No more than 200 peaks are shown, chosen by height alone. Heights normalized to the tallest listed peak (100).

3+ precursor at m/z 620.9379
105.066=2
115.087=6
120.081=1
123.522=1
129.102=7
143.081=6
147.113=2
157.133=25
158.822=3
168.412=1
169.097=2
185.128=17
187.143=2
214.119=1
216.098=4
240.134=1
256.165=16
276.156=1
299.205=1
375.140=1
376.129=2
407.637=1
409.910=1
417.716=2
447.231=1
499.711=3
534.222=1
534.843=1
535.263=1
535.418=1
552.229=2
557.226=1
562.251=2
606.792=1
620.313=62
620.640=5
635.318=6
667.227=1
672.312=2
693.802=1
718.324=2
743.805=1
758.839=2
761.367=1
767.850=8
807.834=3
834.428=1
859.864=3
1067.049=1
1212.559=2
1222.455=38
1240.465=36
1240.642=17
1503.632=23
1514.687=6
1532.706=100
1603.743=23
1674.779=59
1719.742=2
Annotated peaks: 147.113 is y1 +K, 834.428 is y6, 417.716 is y6++, 1212.559 is y9 +FC(cam)A, 606.792 is y9++, 672.312 is y10++ +M, 1503.632 is y11 +C(cam), 859.864 is y13++ +SQ, 143.081 is b2 +AA, 129.102 is y1-H2O, 743.805 is y11-NH3++, 807.834 is y12-NH3++, 115.087 is a2, 120.081 is Imm-F
Putative peptide: AASQC(cam)MFC(cam)AYVC(cam)HKK (very likely)
Chemical formula: C78H121N23O22S4; Precursor error: -1.1 ppm; Backbone bonds with an ion: 6 of 14; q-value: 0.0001; Protein: PDZ domain-containing protein 8 (PDZD8, Q8NEN9); Residues whose order the peaks leave open: S3-Q4, F7-A9, Y10-K14

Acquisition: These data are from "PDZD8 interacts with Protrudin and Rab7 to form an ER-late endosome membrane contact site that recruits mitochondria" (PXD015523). Sample source (organism): Homo sapiens. Recorded for this sample: strain: HCT116; material: cells; treatment: DSP crosslinking; extract: immunoprecipitation, on-bead tryptic digest. Cleaved with trypsin. Data acquired on Q Exactive Plus. Multiply charged fragments may be listed at their singly charged m/z, since the data were charge-deconvoluted.